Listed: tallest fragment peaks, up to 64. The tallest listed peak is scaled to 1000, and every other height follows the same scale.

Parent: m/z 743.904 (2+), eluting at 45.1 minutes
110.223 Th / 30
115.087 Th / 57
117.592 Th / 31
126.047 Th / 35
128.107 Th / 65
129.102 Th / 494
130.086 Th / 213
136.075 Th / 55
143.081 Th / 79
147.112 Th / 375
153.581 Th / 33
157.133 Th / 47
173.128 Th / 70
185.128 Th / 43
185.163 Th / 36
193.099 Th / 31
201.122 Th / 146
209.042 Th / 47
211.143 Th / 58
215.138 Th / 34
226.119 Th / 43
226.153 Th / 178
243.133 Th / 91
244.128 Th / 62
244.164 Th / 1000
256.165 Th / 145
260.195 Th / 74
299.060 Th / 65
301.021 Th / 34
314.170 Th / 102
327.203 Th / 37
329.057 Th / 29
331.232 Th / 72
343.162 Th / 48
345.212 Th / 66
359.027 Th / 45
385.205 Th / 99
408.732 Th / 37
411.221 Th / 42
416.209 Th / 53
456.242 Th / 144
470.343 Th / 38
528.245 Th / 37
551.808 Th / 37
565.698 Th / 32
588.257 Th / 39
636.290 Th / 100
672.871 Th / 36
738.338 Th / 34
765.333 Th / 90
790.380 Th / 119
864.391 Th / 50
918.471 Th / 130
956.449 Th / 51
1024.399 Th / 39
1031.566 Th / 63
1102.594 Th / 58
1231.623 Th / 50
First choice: AALEAIKNDTEALK
Reliability: 99%
Close rivals: none
PTMs: none
Calculated monoisotopic mass: 1485.8039 Da
Intensity explained: 43%
Bonds covered: 9 of 13
Neutral mass: 1485.793 Da
Order not shown by the fragments: N8-E11
Fragment matches:
| m/z | ion |
|---|---|
| 129.102 | y1-H2O |
| 147.112 | y1 |
| 130.086 | y1-NH3 |
| 256.165 | b3 |
| 456.242 | b5 |
| 918.471 | y8 |
| 790.380 | y7 |
| 314.170 | internal-ALE |
| 385.205 | b4 |
| 143.081 | b2 |
| 260.195 | y2 |
| 331.232 | y3 |
| 1031.566 | y9 |
| 1102.594 | y10 |
| 115.087 | a2 |
| 1231.623 | y11 |
| 551.808 | y10++ |
| 672.871 | y12++ |

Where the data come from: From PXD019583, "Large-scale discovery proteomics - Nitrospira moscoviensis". Organism: Nitrospira moscoviensis. Recorded for this sample: run type: fraction series; strain: M-1; genome: NZ_CP011801.1; material: cells; medium: NOB mineral salts medium with nitrite; setting: membrane bioreactor, steady state; extract: soluble protein fraction, high pH reversed-phase fractionated; fraction: high pH fraction 2. The sample was digested using trypsin. MS instrument: Q Exactive.